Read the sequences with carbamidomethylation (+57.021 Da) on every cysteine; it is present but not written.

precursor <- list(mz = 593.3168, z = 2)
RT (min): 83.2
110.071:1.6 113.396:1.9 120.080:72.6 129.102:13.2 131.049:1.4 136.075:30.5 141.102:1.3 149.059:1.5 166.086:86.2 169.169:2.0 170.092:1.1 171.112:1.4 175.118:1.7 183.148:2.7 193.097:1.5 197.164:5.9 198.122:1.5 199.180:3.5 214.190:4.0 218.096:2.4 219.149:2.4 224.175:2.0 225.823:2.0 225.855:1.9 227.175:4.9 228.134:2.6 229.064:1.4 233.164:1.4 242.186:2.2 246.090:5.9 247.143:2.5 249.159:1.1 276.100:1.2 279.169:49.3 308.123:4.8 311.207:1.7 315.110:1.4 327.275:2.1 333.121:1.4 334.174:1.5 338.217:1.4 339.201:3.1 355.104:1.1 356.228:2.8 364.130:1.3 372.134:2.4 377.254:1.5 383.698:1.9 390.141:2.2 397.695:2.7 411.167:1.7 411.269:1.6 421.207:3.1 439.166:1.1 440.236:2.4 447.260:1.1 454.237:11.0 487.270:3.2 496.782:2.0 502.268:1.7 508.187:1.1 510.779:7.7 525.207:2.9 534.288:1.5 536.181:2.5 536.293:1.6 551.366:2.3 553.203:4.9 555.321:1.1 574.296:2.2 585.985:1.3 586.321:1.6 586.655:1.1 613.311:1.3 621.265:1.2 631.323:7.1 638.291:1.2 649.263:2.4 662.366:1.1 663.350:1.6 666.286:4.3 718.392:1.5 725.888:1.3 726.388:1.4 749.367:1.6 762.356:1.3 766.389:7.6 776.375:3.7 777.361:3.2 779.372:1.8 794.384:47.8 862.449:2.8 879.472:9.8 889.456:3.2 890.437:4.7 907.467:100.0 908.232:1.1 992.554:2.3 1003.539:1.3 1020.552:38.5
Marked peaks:
| m/z | ion |
|---|---|
| 120.080 | immonium F |
| 136.075 | immonium Y |
| 166.086 | y1 |
| 199.180 | int(IL-CO) |
| 214.190 | a2 |
| 218.096 | int(NM-CO) |
| 224.175 | b2-H2O |
| 227.175 | int(IL) |
| 228.134 | int(IN) |
| 242.186 | b2 |
| 246.090 | int(NM) |
| 276.100 | int(MSG) |
| 279.169 | y2 |
| 308.123 | int(SGY) |
| 315.110 | int(NMS-H2O) |
| 333.121 | int(NMS) |
| 334.174 | int(GYI) |
| 338.217 | b3-H2O |
| 339.201 | b3-NH3 |
| 356.228 | b3 |
| 390.141 | int(NMSG) |
| 397.695 | b7²⁺ |
| 421.207 | int(SGYI) |
| 439.166 | int(MSGY) |
| 447.260 | int(GYIL) |
| 454.237 | b8²⁺ |
| 487.270 | b4 |
| 502.268 | b9-NH3²⁺ |
| 510.779 | b9²⁺ |
| 555.321 | y4 |
| 574.296 | b5 |
| 613.311 | b6-H2O |
| 631.323 | b6 |
| 766.389 | a7 |
| 776.375 | b7-H2O |
| 777.361 | b7-NH3 |
| 794.384 | b7 |
| 879.472 | a8 |
| 889.456 | b8-H2O |
| 890.437 | b8-NH3 |
| 907.467 | b8 |
| 992.554 | a9 |
| 1020.552 | b9 |
Peptide call: KINMSGYILF (99%)
Chemical formula: C56H88N12O14S; Calculated monoisotopic mass: 1184.6264 Da; Mass error: -6.2 ppm; Matched intensity: 82%; Bond coverage: 8 of 9; Protein's organism: Homo sapiens; Measured neutral mass: 1184.619 Da; Peptide ends: one end was not made by the enzyme; Order not shown by the fragments: K1-I2

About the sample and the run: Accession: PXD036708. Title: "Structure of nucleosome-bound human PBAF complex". Taxon: Homo sapiens. Sample details: strain: Expi293F; material: purified recombinant PBAF complex bound to acetylated nucleosome; treatment: DSS cross-linking with ADP-BeF3. Proteolysis: trypsin. Measured on Q Exactive (HCD).